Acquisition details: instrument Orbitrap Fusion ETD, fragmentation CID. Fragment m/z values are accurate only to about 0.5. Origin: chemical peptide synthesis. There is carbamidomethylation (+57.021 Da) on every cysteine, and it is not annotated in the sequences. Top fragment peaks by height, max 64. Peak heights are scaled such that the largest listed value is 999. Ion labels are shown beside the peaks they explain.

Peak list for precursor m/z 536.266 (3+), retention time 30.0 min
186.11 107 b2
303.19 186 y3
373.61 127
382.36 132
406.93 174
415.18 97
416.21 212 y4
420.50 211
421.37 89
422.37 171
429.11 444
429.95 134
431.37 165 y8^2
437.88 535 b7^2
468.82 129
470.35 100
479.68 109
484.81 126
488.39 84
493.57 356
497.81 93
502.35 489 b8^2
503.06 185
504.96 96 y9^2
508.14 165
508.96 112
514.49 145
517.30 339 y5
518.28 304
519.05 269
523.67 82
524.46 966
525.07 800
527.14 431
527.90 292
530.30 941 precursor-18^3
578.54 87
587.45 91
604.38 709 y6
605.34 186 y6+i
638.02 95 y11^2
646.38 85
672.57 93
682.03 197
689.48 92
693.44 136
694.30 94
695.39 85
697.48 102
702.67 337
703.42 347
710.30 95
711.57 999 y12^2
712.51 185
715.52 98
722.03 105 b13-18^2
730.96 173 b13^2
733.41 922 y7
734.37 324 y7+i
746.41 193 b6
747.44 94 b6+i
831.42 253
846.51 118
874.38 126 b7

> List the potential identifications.
GQFHEFQESTIGVK (0.99)

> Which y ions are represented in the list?
y3, y4, y5, y6, y7, y8, y9, y11 and y12.

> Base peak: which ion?
What appears at m/z 711.57 is y12^2, namely the last 12 residues (FHEFQESTIGVK), charge 2+.

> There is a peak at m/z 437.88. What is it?
Peak m/z 437.88 -> b7^2: the first 7 residues (GQFHEFQ), charge 2+.

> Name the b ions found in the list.
b2, b6, b7, b8 and b13.